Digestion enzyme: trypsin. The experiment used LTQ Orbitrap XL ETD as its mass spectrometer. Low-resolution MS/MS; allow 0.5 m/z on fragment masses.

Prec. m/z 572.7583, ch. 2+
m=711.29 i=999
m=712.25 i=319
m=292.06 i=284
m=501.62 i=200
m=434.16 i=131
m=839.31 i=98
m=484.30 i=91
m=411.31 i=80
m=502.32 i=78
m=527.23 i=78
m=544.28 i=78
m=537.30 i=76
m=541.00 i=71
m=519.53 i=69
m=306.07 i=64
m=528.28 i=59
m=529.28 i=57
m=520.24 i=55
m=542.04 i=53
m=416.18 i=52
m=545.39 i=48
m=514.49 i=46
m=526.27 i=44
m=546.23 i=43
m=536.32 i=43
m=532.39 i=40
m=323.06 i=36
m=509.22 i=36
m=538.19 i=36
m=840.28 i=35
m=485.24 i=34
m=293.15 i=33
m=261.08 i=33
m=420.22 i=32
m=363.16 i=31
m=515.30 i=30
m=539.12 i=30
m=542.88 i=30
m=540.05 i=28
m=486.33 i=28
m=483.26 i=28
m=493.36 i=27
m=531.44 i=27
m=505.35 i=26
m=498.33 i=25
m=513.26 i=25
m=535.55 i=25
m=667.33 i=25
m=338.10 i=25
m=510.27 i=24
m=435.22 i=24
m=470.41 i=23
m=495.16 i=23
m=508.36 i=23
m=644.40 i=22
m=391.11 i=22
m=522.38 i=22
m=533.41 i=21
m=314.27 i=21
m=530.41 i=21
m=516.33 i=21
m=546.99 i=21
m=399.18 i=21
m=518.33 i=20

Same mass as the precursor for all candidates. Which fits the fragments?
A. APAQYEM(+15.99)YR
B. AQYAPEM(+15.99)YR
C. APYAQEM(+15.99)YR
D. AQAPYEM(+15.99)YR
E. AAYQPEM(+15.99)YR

E fits best.

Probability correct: 99%
Matched peaks: y2 = 338.10 | y5 = 711.29 | y6 = 839.31 | y7^2+ = 501.62 | b3 = 306.07 | b4 = 434.16 | b4-H2O = 416.18 | b5-H2O = 513.26 | b4 13C = 435.22 | y5 13C = 712.25 | y6 13C = 840.28